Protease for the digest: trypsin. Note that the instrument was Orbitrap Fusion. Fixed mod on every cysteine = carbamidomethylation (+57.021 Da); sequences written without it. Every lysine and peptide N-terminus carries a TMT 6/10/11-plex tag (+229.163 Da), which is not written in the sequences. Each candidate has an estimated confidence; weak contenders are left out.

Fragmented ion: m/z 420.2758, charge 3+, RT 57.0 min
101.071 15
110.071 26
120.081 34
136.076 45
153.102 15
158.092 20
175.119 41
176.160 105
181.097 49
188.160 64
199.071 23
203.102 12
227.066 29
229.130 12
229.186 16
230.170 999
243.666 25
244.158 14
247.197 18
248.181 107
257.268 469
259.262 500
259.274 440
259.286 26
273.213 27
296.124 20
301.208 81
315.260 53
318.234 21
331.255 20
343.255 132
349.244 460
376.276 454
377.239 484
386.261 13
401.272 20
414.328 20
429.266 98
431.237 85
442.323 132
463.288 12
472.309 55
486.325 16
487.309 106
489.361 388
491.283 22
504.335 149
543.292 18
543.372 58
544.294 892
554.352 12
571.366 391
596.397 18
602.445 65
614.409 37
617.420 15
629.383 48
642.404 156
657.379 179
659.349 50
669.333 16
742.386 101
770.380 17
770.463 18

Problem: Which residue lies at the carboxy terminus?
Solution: K, that is, lysine.

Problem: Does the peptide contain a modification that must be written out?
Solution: No reportable modification.

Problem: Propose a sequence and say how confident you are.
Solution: AQDLILK
Probability: 90%
Runners-up: LVEALQK 5%
The fragments do not clearly separate these candidates.

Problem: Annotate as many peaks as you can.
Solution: 101.071 is Imm-Q, 230.170 is cleaved tag, 273.213 is a1, 301.208 is b1, 376.276 is y1, 401.272 is a2, 429.266 is b2, 489.361 is y2, 544.294 is b3, 602.445 is y3, 629.383 is a4, 657.379 is b4, 770.463 is b5

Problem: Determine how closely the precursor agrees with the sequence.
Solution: m/z calculated: 420.2760. Resulting error: -0.5 ppm.